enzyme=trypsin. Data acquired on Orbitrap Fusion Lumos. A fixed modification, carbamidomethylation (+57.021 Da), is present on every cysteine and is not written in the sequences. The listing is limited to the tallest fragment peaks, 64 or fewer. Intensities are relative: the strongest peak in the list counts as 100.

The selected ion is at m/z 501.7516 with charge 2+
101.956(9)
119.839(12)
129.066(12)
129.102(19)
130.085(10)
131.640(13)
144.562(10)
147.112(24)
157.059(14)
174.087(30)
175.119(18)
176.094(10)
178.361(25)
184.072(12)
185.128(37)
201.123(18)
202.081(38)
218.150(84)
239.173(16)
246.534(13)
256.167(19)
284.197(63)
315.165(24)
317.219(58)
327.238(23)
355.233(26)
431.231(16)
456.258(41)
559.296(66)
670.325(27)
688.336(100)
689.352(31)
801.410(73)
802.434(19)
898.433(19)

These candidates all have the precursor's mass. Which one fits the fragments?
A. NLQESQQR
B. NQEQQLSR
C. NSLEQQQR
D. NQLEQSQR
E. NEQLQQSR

(C)

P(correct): 99%
Labelled peaks:
  175.119 y1 +R
  431.231 y3 +QQ
  559.296 y4 +Q
  688.336 y5 +E
  801.410 y6 +L
  202.081 b2 +NS
  315.165 b3 +L
  670.325 y5-H2O
  184.072 b2-H2O
  174.087 a2